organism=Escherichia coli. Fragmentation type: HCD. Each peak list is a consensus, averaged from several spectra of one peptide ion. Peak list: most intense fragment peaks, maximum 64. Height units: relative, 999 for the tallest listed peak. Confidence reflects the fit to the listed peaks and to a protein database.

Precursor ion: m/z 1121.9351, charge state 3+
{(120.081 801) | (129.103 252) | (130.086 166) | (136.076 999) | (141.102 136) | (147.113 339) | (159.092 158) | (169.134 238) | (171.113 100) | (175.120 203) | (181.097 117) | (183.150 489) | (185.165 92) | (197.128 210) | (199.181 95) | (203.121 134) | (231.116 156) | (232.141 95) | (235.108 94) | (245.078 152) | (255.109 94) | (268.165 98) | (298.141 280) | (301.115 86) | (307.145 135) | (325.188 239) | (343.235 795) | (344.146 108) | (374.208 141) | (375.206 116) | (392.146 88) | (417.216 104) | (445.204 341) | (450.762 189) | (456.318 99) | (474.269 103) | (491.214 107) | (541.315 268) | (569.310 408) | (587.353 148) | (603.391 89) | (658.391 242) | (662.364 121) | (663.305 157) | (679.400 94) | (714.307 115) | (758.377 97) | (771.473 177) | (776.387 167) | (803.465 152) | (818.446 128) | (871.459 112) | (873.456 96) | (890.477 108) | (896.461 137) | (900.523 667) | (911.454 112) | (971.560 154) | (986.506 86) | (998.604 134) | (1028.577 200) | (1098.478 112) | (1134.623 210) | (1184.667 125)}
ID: M[Oxidation]AIEQTAITRATFDEVILPIYAPAEFIPVK (0.75) or MAIEQTAITRATFDEVILP[Oxidation]IYAPAEFIPVK (0.10)
Protein: Acetylornithine/succinyldiaminopimelate aminotransferase (argD, P18335)
Assignments under the best match:
{(120.081 801) "imm F" | (129.103 252) "y1-H2O" | (130.086 166) "y1-NH3" | (136.076 999) "imm Y" | (141.102 136) "?" | (147.113 339) "y1" | (159.092 158) "?" | (169.134 238) "?" | (171.113 100) "?" | (175.120 203) "?" | (181.097 117) "?" | (183.150 489) "?" | (185.165 92) "?" | (197.128 210) "?" | (199.181 95) "?" | (203.121 134) "?" | (231.116 156) "?" | (232.141 95) "?" | (235.108 94) "?" | (245.078 152) "?" | (255.109 94) "?" | (268.165 98) "b3-CH4SO" | (298.141 280) "int(PAE)" | (301.115 86) "?" | (307.145 135) "?" | (325.188 239) "?" | (343.235 795) "y3" | (344.146 108) "int(DEV)" | (374.208 141) "int(PIY)" | (375.206 116) "?" | (392.146 88) "int(FDE)" | (417.216 104) "?" | (445.204 341) "int(PAEF)" | (450.762 189) "y8 2+" | (456.318 99) "y4" | (474.269 103) "?" | (491.214 107) "int(FDEV)" | (541.315 268) "?" | (569.310 408) "?" | (587.353 148) "?" | (603.391 89) "y5" | (658.391 242) "?" | (662.364 121) "?" | (663.305 157) "?" | (679.400 94) "?" | (714.307 115) "?" | (758.377 97) "?" | (771.473 177) "?" | (776.387 167) "?" | (803.465 152) "y7" | (818.446 128) "?" | (871.459 112) "?" | (873.456 96) "?" | (890.477 108) "?" | (896.461 137) "?" | (900.523 667) "y8" | (911.454 112) "?" | (971.560 154) "y9" | (986.506 86) "?" | (998.604 134) "?" | (1028.577 200) "?" | (1098.478 112) "?" | (1134.623 210) "y10" | (1184.667 125) "?"}